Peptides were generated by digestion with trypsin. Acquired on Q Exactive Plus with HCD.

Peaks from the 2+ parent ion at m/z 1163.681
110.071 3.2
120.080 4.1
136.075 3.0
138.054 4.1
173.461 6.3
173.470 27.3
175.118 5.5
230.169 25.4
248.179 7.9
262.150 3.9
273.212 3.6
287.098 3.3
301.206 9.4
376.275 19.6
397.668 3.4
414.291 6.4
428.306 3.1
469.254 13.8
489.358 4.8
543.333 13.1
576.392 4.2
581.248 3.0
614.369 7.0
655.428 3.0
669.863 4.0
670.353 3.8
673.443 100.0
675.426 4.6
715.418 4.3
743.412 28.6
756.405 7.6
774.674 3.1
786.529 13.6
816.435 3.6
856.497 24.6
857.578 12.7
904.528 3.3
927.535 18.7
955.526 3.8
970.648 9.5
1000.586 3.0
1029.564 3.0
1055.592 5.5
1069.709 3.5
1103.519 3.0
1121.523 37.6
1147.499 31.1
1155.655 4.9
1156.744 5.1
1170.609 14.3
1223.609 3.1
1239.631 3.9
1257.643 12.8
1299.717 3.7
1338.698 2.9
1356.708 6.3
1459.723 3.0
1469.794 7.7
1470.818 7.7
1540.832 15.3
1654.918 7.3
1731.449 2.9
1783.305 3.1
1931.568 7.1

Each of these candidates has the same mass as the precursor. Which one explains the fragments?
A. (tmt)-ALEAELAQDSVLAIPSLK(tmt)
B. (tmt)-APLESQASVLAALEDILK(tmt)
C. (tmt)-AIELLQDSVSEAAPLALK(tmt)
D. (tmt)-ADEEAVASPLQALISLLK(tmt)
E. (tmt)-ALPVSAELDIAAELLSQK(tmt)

A.

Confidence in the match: 99%
Explained peaks: cleaved tag = 230.169; a1 = 273.212; b1 = 301.206; y1 = 376.275; b2 = 414.291; y2 = 489.358; b3 = 543.333; y3 = 576.392; b4 = 614.369; y4-H2O = 655.428; y4 = 673.443; a5 = 715.418; b5 = 743.412; y5 = 786.529; b6 = 856.497; b7 = 927.535; y7 = 970.648; b8 = 1055.592; y8 = 1069.709; y9 = 1156.744; b9 = 1170.609; b10-H2O = 1239.631; b10 = 1257.643; b11-H2O = 1338.698; b11 = 1356.708; b12 = 1469.794; b13 = 1540.832